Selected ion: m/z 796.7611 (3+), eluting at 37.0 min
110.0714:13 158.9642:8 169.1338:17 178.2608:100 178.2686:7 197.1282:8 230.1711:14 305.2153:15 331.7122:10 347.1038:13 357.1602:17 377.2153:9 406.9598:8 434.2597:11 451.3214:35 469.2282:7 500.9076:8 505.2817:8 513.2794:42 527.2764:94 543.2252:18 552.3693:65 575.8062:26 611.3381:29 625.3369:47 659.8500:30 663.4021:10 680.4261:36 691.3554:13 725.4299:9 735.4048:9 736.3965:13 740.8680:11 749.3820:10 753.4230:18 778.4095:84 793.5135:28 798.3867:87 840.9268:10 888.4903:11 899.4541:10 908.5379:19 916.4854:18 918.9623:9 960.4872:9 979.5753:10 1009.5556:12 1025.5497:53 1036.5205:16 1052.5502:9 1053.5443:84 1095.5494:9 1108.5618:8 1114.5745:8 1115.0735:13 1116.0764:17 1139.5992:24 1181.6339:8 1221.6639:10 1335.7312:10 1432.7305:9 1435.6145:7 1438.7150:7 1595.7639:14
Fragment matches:
y1+ +K(tmtpro): 451.3214
y2+ +T: 552.3693
y3+ +Q: 680.4261
y4+ +L: 793.5135
y5+ +D: 908.5379
y6+ +A: 979.5753
y7+ +C(cam): 1139.5992
y9+ +PV: 1335.7312
b3+ +(tmtpro)-RYE: 753.4230
b3++: 377.2153
b4+ +Y: 916.4854
b5+ +H: 1053.5443
b5++: 527.2764
b6++ +P: 575.8062
b7++ +V: 625.3369
b9++ +C(cam)A: 740.8680
b10+ +D: 1595.7639
b10++: 798.3867
b12++ +LQ: 918.9623
y3-NH3+: 663.4021
y3-H2O++: 331.7122
y9-NH3++: 659.8500
b3-H2O+: 735.4048
b3-NH3+: 736.3965
b4-NH3+: 899.4541
b5-NH3+: 1036.5205
a3+: 725.4299
a4+: 888.4903
a5+: 1025.5497
int(PV-CO): 169.1338
int(PV): 197.1282
int(C(cam)AD): 347.1038
int(PVC(cam)): 357.1602
int(PVC(cam)AD): 543.2252
immonium H: 110.0714
whole tag: 305.2153
Candidate sequences:
1. (tmtpro)-RYEYHPVC(cam)ADLQTK(tmtpro), probability 0.99
Formula: C94[13C]14H168N24[15N]4O30S
Calculated monoisotopic mass: 2387.2553 Da
Precursor error: +2.6 ppm
Share of listed intensity explained: 65%
From protein: MICOS complex subunit Mic19 (Chchd3, Q9CRB9)
Stretches of unproven order: R1-E3

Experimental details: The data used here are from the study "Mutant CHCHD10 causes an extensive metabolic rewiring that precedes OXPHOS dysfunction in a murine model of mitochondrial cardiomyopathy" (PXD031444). Taxonomy: Mus musculus. The sample: material: heart. Cleaved with trypsin. The instrument was Orbitrap Fusion Lumos, and the fragmentation method was HCD.